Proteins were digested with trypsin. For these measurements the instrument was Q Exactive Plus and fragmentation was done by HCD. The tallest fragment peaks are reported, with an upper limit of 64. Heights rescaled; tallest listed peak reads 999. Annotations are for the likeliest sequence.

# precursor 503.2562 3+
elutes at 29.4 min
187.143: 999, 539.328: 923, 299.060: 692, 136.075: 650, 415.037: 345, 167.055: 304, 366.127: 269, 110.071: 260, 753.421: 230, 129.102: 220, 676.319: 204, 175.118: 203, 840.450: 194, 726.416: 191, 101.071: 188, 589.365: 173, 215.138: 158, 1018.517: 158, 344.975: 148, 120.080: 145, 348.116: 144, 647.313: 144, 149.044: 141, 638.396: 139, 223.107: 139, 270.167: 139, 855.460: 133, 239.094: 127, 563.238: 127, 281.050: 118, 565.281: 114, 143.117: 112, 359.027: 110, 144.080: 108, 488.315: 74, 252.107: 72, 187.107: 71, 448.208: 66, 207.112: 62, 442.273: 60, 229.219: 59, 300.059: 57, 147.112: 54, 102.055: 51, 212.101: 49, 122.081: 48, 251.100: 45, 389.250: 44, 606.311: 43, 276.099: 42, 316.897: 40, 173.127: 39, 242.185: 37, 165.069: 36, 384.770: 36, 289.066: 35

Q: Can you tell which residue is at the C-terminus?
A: The residue is arginine (R).

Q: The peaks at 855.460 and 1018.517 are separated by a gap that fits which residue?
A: The gap is 163.057, which matches tyrosine (Y), residue mass 163.063.

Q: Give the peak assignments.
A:
175.12 → y1
389.25 → y3
488.32 → y4
589.37 → y5
726.42 → y6
855.46 → y7
1018.52 → y8
647.31 → y10++
215.14 → b2
565.28 → y9-NH3++
187.14 → a2
101.07 → Q immonium
102.06 → E immonium
110.07 → H immonium
136.08 → Y immonium

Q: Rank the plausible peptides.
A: TLM(ox)QYEHTVTIR (prob. 0.99)